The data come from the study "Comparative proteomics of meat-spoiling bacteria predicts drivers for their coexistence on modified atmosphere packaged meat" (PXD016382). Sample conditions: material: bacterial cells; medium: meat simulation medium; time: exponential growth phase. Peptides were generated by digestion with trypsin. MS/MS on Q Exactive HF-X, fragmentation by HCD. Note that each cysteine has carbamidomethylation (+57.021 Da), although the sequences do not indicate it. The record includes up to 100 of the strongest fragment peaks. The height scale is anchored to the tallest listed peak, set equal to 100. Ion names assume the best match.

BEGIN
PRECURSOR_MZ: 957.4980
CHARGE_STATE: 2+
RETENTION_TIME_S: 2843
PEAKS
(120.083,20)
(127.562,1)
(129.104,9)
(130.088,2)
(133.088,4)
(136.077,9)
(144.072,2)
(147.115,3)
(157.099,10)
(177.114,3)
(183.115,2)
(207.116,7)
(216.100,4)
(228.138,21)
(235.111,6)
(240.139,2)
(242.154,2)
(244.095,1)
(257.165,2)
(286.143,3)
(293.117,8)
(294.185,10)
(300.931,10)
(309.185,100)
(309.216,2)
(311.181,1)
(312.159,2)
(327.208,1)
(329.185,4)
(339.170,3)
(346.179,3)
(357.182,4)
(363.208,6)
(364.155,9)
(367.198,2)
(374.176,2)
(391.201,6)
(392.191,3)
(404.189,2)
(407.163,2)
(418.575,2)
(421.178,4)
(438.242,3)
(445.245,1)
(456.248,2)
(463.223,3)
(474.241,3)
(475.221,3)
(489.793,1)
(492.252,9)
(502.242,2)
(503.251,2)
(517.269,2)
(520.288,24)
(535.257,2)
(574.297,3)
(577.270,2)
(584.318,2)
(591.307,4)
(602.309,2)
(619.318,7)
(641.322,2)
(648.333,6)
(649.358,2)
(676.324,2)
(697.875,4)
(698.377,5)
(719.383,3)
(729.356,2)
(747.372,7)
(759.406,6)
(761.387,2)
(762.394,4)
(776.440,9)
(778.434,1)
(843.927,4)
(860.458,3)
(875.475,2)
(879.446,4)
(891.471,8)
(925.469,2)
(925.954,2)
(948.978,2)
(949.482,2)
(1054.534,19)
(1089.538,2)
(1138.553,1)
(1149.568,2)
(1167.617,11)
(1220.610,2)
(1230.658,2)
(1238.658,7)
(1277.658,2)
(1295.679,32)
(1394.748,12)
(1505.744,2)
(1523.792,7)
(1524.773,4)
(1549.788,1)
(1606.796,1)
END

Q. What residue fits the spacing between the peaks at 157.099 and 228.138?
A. The spacing comes out at 71.039. That corresponds to alanine (A), residue mass 71.037.

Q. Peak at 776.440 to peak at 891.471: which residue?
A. The match is aspartate (D): gap 115.031, residue mass 115.027.

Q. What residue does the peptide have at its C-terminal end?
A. It is lysine (K).

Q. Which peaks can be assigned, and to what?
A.
| m/z | ion |
|---|---|
| 147.115 | y1 +K |
| 294.185 | y2 +F |
| 520.288 | y4 +PE |
| 776.440 | y6 +QK |
| 891.471 | y7 +D |
| 1054.534 | y8 +Y |
| 1167.617 | y9 +I |
| 584.318 | y9 2+ |
| 1238.658 | y10 +A |
| 1295.679 | y11 +G |
| 648.333 | y11 2+ |
| 1394.748 | y12 +V |
| 697.875 | y12 2+ |
| 1523.792 | y13 +E |
| 762.394 | y13 2+ |
| 843.927 | y14 2+ +Y |
| 879.446 | y15 2+ +A |
| 157.099 | b2 +GV |
| 228.138 | b3 +A |
| 391.201 | b4 +Y |
| 619.318 | b6 +EV |
| 747.372 | b8 +GA |
| 860.458 | b9 +I |
| 1138.553 | b11 +YD |
| 130.088 | y1-NH3 |
| 503.251 | y4-NH3 |
| 759.406 | y6-NH3 |
| 1277.658 | y11-H2O |
| 502.242 | b5-H2O |
| 729.356 | b8-H2O |
| 129.104 | a2 |
| 363.208 | a4 |
| 719.383 | a8 |
| 948.978 | precursor-NH3 2+ |
| 207.116 | internal AY-CO |
| 216.100 | internal DQ-CO |
| 235.111 | internal AY |
| 242.154 | internal GAI |
| 244.095 | internal DQ |
| 257.165 | internal QK |
| 286.143 | internal EVG |
| 293.117 | internal YE |
| 357.182 | internal EVGA |
| 364.155 | internal AYE |
| 374.176 | internal PEF |
| 407.163 | internal YDQ |
| 463.223 | internal VAYE |
| 535.257 | internal YDQK |
| 120.083 | Imm-F |
| 136.077 | Imm-Y |
| 698.377 | y12 2+ 13C |
| 949.482 | precursor-NH3 2+ 13C |

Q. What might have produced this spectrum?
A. GVAYEVGAIYDQKPEFK, probability 99%

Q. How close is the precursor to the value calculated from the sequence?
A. m/z calculated: 957.4858. Resulting error: +12.7 ppm.

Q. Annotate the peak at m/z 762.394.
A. The signal at m/z 762.394 is annotated y13 2+: the last 13 residues (EVGAIYDQKPEFK), charge 2+.

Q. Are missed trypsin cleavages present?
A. No.